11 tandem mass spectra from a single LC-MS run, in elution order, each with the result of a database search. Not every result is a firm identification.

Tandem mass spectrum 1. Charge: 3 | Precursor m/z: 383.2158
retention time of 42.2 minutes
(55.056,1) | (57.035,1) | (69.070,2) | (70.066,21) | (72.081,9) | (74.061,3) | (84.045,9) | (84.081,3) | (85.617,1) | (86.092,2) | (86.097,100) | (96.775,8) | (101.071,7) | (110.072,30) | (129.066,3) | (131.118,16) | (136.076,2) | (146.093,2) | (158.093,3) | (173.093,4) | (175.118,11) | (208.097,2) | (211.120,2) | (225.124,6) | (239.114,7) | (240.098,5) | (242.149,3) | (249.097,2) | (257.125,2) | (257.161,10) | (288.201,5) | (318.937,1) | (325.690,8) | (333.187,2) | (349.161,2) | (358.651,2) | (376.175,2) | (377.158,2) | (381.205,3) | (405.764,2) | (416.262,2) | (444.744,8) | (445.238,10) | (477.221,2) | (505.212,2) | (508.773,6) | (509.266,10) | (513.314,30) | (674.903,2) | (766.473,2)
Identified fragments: imm P = 70.066, imm Q-17 = 84.045, imm L/I = 86.097, imm Q = 101.071, imm H = 110.072, y1-17 = 158.093, y1 = 175.118, b2-17 = 225.124, b2 = 242.149, internal QQ = 257.125, y4^2+ = 257.161, y2 = 288.201, y5^2+ = 325.690, y6-17^2+ = 381.205, y3 = 416.262, y7-17^2+ = 445.238, y8-17^2+ = 509.266, y4 = 513.314
Match: LQQQHPQLR (confident, 99%)

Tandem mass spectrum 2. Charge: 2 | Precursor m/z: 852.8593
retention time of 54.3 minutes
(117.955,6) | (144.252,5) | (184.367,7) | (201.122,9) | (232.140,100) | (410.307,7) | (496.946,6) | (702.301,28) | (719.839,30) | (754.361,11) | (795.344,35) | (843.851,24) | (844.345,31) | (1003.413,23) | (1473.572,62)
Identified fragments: a2 = 201.122, y2 = 232.140, b6 = 702.301, y13^2+ = 795.344, precursor-18^2+ = 843.851, precursor-17^2+ = 844.345, y8 = 1003.413, b12 = 1473.572
Match: DLSRDDYSYNEDGR (possible, 60%); none of these (possible, 40%)

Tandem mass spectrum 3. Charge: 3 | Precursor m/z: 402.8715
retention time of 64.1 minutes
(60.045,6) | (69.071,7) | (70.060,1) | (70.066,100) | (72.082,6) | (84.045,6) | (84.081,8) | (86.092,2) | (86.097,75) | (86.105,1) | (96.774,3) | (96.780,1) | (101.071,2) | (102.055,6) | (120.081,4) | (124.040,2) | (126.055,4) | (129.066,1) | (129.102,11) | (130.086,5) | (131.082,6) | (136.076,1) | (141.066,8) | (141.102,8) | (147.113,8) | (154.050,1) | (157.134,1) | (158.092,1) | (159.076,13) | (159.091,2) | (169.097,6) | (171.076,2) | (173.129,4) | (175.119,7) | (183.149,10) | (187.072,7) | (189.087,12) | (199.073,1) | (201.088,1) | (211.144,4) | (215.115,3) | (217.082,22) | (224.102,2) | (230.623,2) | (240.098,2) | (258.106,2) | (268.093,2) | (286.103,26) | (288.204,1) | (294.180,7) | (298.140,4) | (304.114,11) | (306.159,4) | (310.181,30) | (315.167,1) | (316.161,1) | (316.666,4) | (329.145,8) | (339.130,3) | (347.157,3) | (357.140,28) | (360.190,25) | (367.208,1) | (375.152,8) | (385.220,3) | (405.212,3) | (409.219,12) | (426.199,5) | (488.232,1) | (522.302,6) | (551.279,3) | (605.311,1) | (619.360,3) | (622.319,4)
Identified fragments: a1 = 60.045, imm P = 70.066, imm E-18 = 84.045, imm K-17 = 84.081, imm L/I = 86.097, imm Q = 101.071, imm E = 102.055, imm F = 120.081, y1-18 = 129.102, y1-17 = 130.086, internal SA-28 = 131.082, internal SA-18 = 141.066, internal PA-28 = 141.102, y1 = 147.113, internal SA = 159.076, internal PA = 169.097, internal IP-28 = 183.149, a2 = 189.087, b2-18 = 199.073, internal AE = 201.088, internal IP = 211.144, b2 = 217.082, internal EQ-18 = 240.098, internal EQ = 258.106, b3-18 = 286.103, y2 = 294.180, internal PAE = 298.140, b3 = 304.114, internal AEQ = 329.145, a4 = 347.157, b4-18 = 357.140, y6^2+ = 360.190, b4 = 375.152, y3-17 = 405.212, internal PAEQ = 426.199, b5 = 488.232, y4 = 551.279, y5 = 622.319
Match: SESAIPAEQFK (confident, 99%)

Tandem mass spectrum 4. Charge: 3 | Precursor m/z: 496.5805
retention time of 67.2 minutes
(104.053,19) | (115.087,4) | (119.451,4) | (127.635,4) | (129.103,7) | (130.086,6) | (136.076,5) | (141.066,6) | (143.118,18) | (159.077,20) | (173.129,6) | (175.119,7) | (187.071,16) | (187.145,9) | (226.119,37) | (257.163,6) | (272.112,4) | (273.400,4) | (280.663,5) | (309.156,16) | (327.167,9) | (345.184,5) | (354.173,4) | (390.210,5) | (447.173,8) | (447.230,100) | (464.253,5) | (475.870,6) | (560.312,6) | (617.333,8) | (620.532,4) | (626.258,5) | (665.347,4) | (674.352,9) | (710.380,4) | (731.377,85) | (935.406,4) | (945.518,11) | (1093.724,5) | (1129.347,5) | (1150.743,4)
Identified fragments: imm M = 104.053, a2 = 159.077, y1 = 175.119, b2 = 187.071, internal PQ = 226.119, y5^2+ = 280.663, internal PQT-18 = 309.156, internal PQT = 327.167, y3 = 390.210, y4 = 447.230, y10-18^2+ = 464.253, y5 = 560.312, y6 = 617.333, b6-18 = 626.258, y7 = 674.352, y8 = 731.377, y10 = 945.518
Match: GEMPQTIGGGIGQSR (confident, 99%)

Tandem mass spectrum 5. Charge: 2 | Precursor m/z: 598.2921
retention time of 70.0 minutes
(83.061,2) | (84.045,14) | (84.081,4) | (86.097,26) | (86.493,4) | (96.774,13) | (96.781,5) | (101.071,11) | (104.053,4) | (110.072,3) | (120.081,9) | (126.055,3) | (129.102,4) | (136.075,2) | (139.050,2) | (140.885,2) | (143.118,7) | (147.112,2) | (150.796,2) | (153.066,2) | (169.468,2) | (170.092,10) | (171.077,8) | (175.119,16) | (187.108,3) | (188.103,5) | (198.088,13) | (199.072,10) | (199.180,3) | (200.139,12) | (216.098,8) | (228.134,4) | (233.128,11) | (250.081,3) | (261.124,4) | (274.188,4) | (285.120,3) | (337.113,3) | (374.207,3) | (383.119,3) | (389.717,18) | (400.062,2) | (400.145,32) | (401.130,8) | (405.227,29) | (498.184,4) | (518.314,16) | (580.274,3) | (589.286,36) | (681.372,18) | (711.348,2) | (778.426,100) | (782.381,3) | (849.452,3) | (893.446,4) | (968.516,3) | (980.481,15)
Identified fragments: imm Q-17 = 84.045, imm L/I = 86.097, a1 = 101.071, imm M = 104.053, imm Y = 136.075, y1 = 175.119, a2 = 188.103, b2-18 = 198.088, b2-17 = 199.072, b2 = 216.098, internal PY-28 = 233.128, internal PY = 261.124, y2 = 274.188, b3-18 = 285.120, internal PYI = 374.207, y6^2+ = 389.717, b4-18 = 400.145, b4-17 = 401.130, y3 = 405.227, b5-17 = 498.184, y4 = 518.314, precursor-18^2+ = 589.286, y5 = 681.372, y6 = 778.426, y7 = 893.446, y8 = 980.481
Match: QSSDPYIMVR (confident, 99%)

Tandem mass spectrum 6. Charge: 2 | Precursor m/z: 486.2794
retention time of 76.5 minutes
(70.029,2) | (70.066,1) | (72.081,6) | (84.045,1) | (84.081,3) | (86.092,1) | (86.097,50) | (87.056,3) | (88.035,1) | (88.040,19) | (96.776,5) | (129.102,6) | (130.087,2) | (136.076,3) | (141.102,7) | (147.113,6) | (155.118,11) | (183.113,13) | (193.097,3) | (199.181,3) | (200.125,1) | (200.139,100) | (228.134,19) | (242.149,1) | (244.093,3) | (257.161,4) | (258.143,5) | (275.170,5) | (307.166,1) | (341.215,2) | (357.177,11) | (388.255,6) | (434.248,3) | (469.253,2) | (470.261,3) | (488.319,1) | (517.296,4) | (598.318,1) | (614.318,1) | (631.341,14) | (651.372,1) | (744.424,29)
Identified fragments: imm E-18 = 84.045, imm K-17 = 84.081, imm L/I = 86.097, a1 = 87.056, y1-18 = 129.102, y1-17 = 130.087, y1 = 147.113, a2 = 200.139, b2 = 228.134, internal LQ = 242.149, internal NE = 244.093, y2-18 = 257.161, y2-17 = 258.143, y2 = 275.170, y5-18^2+ = 307.166, b3 = 341.215, internal LNE = 357.177, y3 = 388.255, internal ILNE = 470.261, y4 = 517.296, y5-17 = 614.318, y5 = 631.341, y6 = 744.424
Match: NILNELQK (confident, 99%)

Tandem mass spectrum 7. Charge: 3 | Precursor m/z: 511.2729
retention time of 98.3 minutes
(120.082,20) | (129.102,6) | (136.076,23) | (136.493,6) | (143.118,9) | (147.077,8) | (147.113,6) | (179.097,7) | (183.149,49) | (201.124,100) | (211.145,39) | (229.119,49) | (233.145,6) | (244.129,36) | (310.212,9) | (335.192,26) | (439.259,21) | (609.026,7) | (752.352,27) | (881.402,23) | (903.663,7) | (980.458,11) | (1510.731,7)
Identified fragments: y1-18 = 129.102, y1 = 147.113, internal LP-28 = 183.149, a2 = 201.124, internal LP = 211.145, b2 = 229.119, internal PLV = 310.212, y3 = 335.192, b4 = 439.259, y7 = 752.352, y8 = 881.402, y9 = 980.458
Match: DLLPLVEGC(cam)TVSTK (confident, 99%)

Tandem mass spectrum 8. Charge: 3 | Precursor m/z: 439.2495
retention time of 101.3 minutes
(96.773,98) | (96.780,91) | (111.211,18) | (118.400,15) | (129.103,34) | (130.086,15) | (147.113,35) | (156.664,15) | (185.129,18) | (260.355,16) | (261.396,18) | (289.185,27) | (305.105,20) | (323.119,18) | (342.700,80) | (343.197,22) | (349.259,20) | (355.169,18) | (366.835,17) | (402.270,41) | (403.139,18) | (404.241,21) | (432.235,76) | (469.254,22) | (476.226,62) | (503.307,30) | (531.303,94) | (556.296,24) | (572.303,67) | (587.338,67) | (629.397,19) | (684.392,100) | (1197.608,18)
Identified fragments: y1-18 = 129.103, y1-17 = 130.086, y1 = 147.113, y6^2+ = 342.700, a4 = 404.241, b4 = 432.235, a5 = 503.307, b5 = 531.303, y5 = 587.338, y6 = 684.392
Match: RGFAVTPPELTK (probable, 90%)

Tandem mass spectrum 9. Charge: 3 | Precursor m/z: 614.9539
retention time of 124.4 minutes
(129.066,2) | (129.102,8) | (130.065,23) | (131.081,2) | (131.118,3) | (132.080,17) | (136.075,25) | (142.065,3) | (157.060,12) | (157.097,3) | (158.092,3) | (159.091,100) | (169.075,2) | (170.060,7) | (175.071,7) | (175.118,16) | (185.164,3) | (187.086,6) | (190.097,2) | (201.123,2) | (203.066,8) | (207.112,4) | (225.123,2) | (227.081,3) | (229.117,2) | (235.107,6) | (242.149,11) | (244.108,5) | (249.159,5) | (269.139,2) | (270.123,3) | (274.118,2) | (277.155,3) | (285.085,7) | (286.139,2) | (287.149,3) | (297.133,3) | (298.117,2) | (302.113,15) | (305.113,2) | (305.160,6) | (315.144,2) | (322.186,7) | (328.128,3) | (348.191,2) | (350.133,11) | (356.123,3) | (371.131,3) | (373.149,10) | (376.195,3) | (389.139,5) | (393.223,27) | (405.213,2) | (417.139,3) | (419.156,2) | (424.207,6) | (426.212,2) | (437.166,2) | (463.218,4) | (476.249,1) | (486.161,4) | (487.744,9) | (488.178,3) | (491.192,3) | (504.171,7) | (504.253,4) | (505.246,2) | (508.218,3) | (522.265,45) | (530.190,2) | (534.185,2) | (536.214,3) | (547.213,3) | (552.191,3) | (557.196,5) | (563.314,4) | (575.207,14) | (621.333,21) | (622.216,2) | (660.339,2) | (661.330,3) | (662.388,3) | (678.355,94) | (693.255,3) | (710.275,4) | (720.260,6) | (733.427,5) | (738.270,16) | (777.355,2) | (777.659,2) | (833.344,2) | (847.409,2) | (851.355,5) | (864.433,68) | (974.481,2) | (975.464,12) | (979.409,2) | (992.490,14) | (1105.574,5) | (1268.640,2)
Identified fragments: internal GV-28 = 129.102, imm Y = 136.075, internal GV = 157.097, y1-17 = 158.092, imm W = 159.091, a2 = 175.071, y1 = 175.118, internal VE-28 = 201.123, b2 = 203.066, internal AY-28 = 207.112, internal VE = 229.117, internal AY = 235.107, internal LQ = 242.149, internal WG = 244.108, internal YL-28 = 249.159, internal DW-28 = 274.118, internal YL = 277.155, internal GVE = 286.139, internal QW-28 = 287.149, internal DW = 302.113, y2-17 = 305.160, internal QW = 315.144, y2 = 322.186, internal AYL = 348.191, internal DAY = 350.133, b3-18 = 371.131, internal WDA = 373.149, y3-17 = 376.195, y3 = 393.223, internal YLQ = 405.213, internal DWD = 417.139, y7-17^2+ = 424.207, internal DAYL = 463.218, internal AYLQ = 476.249, b4-18 = 486.161, y8-18^2+ = 487.744, internal DWDA = 488.178, b4 = 504.171, y4-18 = 504.253, y4 = 522.265, internal WDAY = 536.214, a5 = 547.213, b5-18 = 557.196, b5 = 575.207, y5 = 621.333, y6-18 = 660.339, y6-17 = 661.330, y6 = 678.355, a6 = 710.275, b6-18 = 720.260, b6 = 738.270, b7-18 = 833.344, y7-17 = 847.409, b7 = 851.355, y7 = 864.433, y8-18 = 974.481, y8-17 = 975.464, b8 = 979.409, y8 = 992.490, y9 = 1105.574, y10 = 1268.640
Match: SDWDAYLQWGVEAFR (confident, 99%)

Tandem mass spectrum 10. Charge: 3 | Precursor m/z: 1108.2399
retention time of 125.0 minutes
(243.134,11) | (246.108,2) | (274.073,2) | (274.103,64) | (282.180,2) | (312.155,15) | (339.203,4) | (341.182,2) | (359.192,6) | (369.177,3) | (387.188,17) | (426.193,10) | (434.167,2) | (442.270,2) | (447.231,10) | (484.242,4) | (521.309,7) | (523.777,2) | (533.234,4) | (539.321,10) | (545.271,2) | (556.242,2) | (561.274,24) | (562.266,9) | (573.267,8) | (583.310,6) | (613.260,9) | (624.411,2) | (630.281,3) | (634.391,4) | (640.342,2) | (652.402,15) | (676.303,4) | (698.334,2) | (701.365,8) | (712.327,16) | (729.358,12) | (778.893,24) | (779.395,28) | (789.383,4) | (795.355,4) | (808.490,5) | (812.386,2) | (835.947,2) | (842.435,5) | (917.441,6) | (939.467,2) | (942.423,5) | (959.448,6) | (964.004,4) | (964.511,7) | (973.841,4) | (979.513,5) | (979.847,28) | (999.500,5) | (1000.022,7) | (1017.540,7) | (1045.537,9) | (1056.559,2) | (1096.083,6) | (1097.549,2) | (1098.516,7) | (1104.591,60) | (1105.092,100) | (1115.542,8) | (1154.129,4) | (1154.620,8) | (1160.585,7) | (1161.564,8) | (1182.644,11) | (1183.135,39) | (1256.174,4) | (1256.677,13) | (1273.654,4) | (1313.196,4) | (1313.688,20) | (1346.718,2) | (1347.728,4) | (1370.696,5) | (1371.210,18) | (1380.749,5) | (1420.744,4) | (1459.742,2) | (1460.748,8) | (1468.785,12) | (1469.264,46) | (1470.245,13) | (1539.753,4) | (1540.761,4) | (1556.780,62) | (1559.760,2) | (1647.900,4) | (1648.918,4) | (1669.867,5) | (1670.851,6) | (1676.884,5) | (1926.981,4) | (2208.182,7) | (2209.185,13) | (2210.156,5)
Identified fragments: internal EL = 243.134, a3 = 246.108, b3 = 274.103, internal PLA = 282.180, internal PVD = 312.155, internal PLAG = 339.203, a4 = 359.192, b4-18 = 369.177, b4 = 387.188, internal DNFG = 434.167, y4 = 447.231, b5 = 484.242, internal PLAGSL = 539.321, y5 = 561.274, internal PVDNF = 573.267, b6 = 583.310, internal PWIDK = 640.342, y6 = 676.303, b7 = 698.334, y13^2+ = 778.893, y13^2+ isotope = 779.395, y7 = 789.383, b8-17 = 795.355, b8 = 812.386, y8 = 917.441, b9-17 = 942.423, b9 = 959.448, y17^2+ = 964.004, y17^2+ isotope = 964.511, y9 = 1045.537, y20-17^2+ = 1096.083, b11-17 = 1098.516, y20^2+ = 1104.591, y20^2+ isotope = 1105.092, b11 = 1115.542, y21^2+ = 1154.129, y22^2+ = 1182.644, y23^2+ = 1256.174, y11 = 1273.654, y24^2+ = 1313.196, y25^2+ = 1370.696, y12 = 1459.742, y27^2+ = 1468.785, y13-17 = 1539.753, b16 = 1540.761, y13 = 1556.780, y14 = 1669.867, y17 = 1926.981, y20 = 2208.182, y20 isotope = 2209.185
Match: SGELPVDNFGVPLAGSLIPWIDKQLDNGQSR (confident, 99%)

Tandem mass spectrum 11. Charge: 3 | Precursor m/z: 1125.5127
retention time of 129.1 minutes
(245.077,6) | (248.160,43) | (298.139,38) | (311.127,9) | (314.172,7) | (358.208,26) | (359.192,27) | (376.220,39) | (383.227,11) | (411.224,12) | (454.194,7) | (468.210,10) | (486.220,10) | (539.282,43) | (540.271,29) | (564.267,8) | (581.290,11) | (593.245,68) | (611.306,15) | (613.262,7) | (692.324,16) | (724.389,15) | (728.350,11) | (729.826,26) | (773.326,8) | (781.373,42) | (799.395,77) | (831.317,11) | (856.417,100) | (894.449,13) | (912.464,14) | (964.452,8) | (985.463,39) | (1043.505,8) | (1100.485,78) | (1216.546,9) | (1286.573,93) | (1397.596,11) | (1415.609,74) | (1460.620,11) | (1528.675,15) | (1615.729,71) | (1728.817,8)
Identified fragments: internal DE = 245.077, y2 = 248.160, internal PEA = 298.139, internal EAI = 314.172, y3-18 = 358.208, y3-17 = 359.192, y3 = 376.220, internal PEAI = 411.224, b5-18 = 468.210, b5 = 486.220, y4 = 539.282, b6-18 = 581.290, internal PEAIEA = 611.306, b7 = 728.350, b8-18 = 781.373, b8 = 799.395, y7 = 856.417, b9-18 = 894.449, b9 = 912.464, y8 = 985.463, b10 = 1043.505, y9 = 1100.485, y10 = 1286.573, y11-18 = 1397.596, y11 = 1415.609, b14 = 1460.620, y12 = 1528.675, y13 = 1615.729, y14 = 1728.817
Match: STPEAIEAIMDGMNWLSLEWDEGPYYQTK (confident, 99%)

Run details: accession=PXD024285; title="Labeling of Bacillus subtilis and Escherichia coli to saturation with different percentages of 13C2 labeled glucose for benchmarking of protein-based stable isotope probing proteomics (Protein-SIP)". Organisms in this study: Escherichia coli and Bacillus subtilis subsp. subtilis 6051-HGW. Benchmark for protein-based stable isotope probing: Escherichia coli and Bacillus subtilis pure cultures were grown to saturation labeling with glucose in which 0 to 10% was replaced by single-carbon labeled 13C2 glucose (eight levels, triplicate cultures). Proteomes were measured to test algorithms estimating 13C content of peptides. Recorded for this sample: strain: K12; material: cells; medium: M9 minimal medium with glucose; treatment: glucose-2-13C labeling; dose: 0% 13C2 glucose (natural abundance). Protease for the digest: trypsin. The peptide ions were fragmented by HCD; the mass spectrometer was Q Exactive Plus.